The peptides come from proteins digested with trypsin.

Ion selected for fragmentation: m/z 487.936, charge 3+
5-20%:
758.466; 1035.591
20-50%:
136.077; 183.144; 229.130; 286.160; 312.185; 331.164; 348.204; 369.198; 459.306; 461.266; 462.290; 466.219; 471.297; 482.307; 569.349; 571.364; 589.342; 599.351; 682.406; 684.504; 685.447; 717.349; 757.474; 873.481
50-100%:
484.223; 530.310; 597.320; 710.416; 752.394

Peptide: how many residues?
13 amino acid residues.

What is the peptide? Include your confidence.
1. DPLTGILYQINSK	99%

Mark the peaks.
461.266 = y4 | 589.342 = y5 | 752.394 = y6 | 1035.591 = y9 | 484.223 = b5 | 597.320 = b6 | 710.416 = b7 | 873.481 = b8 | 331.164 = y3-NH3 | 286.160 = y5-H2O++ | 466.219 = b5-H2O | 682.406 = a7 | 136.077 = immonium Y